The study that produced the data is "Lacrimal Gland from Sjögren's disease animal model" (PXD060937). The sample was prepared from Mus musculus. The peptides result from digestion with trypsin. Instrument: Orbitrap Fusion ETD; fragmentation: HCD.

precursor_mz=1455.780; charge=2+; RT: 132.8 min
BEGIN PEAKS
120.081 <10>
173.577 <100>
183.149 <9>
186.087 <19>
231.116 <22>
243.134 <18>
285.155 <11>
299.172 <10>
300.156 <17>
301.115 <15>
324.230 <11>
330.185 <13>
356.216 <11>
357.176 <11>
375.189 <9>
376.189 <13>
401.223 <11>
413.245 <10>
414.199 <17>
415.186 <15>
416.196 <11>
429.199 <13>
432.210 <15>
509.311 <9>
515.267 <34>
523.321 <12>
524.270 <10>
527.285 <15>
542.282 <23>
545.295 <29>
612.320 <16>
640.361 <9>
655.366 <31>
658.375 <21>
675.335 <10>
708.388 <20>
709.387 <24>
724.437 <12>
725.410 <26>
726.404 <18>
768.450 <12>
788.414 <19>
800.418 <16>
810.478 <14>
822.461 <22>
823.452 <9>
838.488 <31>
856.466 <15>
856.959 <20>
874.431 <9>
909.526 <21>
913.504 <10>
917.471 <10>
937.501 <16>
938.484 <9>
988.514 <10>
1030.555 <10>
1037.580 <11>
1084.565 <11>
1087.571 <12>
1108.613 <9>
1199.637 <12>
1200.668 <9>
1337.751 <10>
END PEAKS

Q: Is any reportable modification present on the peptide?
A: None to report.

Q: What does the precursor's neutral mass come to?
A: The m/z less the proton mass (1.00728), all multiplied by 2, is 2909.545 Da.

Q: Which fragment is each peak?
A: imm F at 120.081; b2 at 231.116; internal VAN at 285.155; internal LGQ at 299.172; internal ADI at 300.156; internal GQD at 301.115; internal PIL at 324.230; b3 at 330.185; internal LEL at 356.216; y3-H2O at 357.176; y3 at 375.189; internal IDF at 376.189; b4 at 401.223; y4-H2O at 414.199; y4-NH3 at 415.186; internal GELE at 429.199; y4 at 432.210; b5 at 515.267; y5-H2O at 527.285; y5 at 545.295; b6 at 612.320; y6-H2O at 640.361; y6 at 658.375; b7-NH3 at 708.388; b7 at 725.410; b8 at 838.488; b9 at 909.526; b10 at 1037.580; b11 at 1108.613

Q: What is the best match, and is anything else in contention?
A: MVVANPILAQADIDFLLGELELLGQDL
Conf.: 0.99

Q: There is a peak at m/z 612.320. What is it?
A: m/z 612.320 corresponds to b6, i.e. the first 6 residues (MVVANP), charge 1+.

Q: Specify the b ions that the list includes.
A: b2, b3, b4, b5, b6, b7, b8, b9, b10 and b11.